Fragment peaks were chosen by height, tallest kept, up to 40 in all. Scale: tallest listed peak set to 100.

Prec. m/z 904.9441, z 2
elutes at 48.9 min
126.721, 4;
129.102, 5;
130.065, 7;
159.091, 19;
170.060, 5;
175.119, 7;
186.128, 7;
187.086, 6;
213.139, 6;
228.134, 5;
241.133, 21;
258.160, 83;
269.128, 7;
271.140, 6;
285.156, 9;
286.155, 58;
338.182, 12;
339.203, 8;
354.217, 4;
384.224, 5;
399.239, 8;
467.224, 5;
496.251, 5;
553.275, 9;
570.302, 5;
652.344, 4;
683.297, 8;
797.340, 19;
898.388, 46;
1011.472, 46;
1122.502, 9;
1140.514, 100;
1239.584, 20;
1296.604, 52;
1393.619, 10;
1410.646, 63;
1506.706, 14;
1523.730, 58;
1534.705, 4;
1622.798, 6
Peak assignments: 175.12 -> y1 +R | 338.18 -> y2 +Y | 467.22 -> y3 +E | 683.30 -> y5 +SE | 797.34 -> y6 +N | 898.39 -> y7 +T | 1011.47 -> y8 +L | 1140.51 -> y9 +E | 1239.58 -> y10 +V | 1296.60 -> y11 +G | 1410.65 -> y12 +N | 1523.73 -> y13 +L | 1622.80 -> y14 +V | 286.16 -> b2 +WV | 399.24 -> b3 +L | 570.30 -> b5 +NG | 1122.50 -> y9-18 | 1393.62 -> y12-17 | 1506.71 -> y13-17 | 496.25 -> b4-17 | 553.28 -> b5-17 | 652.34 -> b6-17 | 258.16 -> a2 | 228.13 -> LN internal | 271.14 -> NGV internal | 285.16 -> LNG internal | 384.22 -> VLNG internal | 159.09 -> imm W
Peptide call: WVLNGVELTNSEEYR
Probability correct: 99%
Chemical formula: C80H121N21O27 | Theoretical neutral mass: 1807.8741 Da | Mass error: -0.2 ppm | Share of listed intensity explained: 89% | Backbone bonds with an ion: 13 of 14 | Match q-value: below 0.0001 | Source protein: Titin (TTN, Q8WZ42) | Residues: 33997-34011 | Organism: Homo sapiens | Neutral mass: 1807.874 Da | Order not fixed by the main ion series: S11-E12

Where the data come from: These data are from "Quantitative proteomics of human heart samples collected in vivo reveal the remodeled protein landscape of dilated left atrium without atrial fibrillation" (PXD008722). In terms of species, the sample is from Homo sapiens. Conditions of this sample: material: right atrium biopsy; clinical group: mitral valve regurgitation; fraction: 6. Protein digestion was performed with trypsin. Acquisition: HCD on Q Exactive.